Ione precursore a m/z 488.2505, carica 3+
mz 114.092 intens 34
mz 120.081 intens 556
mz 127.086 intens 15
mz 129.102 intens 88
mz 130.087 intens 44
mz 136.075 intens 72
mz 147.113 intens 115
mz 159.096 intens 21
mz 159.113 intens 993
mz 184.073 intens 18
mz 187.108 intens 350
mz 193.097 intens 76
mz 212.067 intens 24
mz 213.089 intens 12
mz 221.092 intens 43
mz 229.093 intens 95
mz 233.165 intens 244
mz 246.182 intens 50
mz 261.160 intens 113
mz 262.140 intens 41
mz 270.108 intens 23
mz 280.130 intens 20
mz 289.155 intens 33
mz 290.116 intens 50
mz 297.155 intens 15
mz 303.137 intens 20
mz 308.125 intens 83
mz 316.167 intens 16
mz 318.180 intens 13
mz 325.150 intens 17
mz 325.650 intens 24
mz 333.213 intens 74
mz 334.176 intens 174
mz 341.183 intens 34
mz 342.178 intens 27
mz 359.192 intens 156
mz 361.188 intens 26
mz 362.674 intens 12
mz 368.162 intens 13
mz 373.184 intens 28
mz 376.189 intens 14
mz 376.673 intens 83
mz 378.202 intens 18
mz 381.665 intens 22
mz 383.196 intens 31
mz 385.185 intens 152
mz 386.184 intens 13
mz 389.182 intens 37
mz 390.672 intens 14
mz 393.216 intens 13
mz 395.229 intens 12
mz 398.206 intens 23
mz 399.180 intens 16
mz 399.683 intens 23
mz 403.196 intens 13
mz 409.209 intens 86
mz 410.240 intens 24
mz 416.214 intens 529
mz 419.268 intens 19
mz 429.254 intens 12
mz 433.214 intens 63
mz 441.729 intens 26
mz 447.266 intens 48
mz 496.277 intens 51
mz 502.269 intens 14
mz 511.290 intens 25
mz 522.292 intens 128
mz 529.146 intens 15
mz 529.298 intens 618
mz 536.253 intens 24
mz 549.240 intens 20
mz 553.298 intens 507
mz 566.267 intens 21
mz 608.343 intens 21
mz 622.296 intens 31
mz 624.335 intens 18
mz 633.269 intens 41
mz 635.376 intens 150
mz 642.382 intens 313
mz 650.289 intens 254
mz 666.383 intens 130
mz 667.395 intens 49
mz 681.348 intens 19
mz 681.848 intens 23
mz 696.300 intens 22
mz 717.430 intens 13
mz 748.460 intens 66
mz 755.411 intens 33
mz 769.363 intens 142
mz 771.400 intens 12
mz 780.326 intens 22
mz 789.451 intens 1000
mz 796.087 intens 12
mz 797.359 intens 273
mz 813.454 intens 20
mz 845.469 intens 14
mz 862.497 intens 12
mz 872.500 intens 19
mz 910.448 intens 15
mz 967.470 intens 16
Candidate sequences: {"TDRYNFLGYSVK": "very high, 99%"}
Mods: none; Precursor error: +3.0 ppm; Backbone bonds with an ion: 10 of 11; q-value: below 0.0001; Protein's organism: Cellulophaga lytica; Residues whose order the peaks leave open: D2-R3
Annotation: F immonium = 120.081; y5 = 553.298; b6 = 797.359; b5 = 650.289; a6 = 769.363; y6 = 666.383; y1 = 147.113; y1-H2O = 129.102; int(GYS) = 308.125; y3 = 333.213; Y immonium = 136.075; y4 = 496.277; int(GYS-H2O) = 290.116; y2 = 246.182; y1-NH3 = 130.087; b5-NH3 = 633.269; a5 = 622.296; b3 = 373.184; b5^2 = 325.650; b4 = 536.253; y11^2 M+1 = 681.848; b6-NH3 = 780.326; int(DRYN) = 549.240; y7 = 813.454; y11^2 = 681.348; b6^2 = 399.180; b8 = 967.470; b7 = 910.448; b6-NH3^2 = 390.672; int(FLG) = 318.180
Probably co-isolated: SVFIIGPDK, 2+, precursor 488.28. Ions: b2 = 187.108; y2 = 262.140; b3 = 334.176; y3 = 359.192; y4 = 416.214; y5 = 529.298; y6 = 642.382; y7 = 789.451

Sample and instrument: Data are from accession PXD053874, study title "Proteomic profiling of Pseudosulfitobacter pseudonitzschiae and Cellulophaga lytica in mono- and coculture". Organisms in this study: Cellulophaga lytica and Pseudosulfitobacter pseudonitzschiae. Proteins were subjected to digestion with trypsin. Instrument: Orbitrap Exploris 480 (fragmentation by HCD).